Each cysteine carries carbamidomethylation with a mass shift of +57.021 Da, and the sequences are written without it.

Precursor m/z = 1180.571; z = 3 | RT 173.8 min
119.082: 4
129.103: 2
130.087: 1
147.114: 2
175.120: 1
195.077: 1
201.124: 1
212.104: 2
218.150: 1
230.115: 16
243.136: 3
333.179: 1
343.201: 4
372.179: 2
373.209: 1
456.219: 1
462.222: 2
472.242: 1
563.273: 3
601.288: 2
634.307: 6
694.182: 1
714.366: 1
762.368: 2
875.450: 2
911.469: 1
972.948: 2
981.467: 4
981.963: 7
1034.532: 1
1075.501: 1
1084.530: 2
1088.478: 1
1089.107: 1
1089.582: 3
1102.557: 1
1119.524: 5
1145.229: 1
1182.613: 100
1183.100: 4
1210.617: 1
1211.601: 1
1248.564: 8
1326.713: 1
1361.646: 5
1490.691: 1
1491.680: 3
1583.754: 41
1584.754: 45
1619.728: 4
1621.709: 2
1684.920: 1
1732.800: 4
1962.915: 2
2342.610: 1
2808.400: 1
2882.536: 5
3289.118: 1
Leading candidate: SKRALETQM[+15.9949]EEMKTQLEELEDELQATEDAK, probability 0.55; else SKRALETQMEEM[+15.9949]KTQLEELEDELQATEDAK, probability 0.40
Same sequence; the site is what is uncertain.
Taxon: Homo sapiens
Matched peaks under the best match: y1-H2O+ at 129.103 | y1-NH3+ at 130.087 | y1+ at 147.114 | y2-NH3+ at 201.124 | y2+ at 218.150 | y3+ at 333.179 | b6++ at 343.201 | int LEE at 372.179 | y4+ at 462.222 | int LETQ at 472.242 | y5+ at 563.273 | y6+ at 634.307 | y7+ at 762.368 | y8+ at 875.450 | y17-NH3++ at 972.948 | y17++ at 981.467 | y17++ M+1 at 981.963 | y10+ at 1119.524 | y11+ at 1248.564 | y12+ at 1361.646 | y13+ at 1490.691 | y14+ at 1619.728 | y15+ at 1732.800

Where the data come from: The sample material stems from Homo sapiens. Sample conditions: material: cell line; clinical group: cervical cancer; strain: ME180C13. The protein sample was treated with trypsin for digestion. Fragmentation = HCD.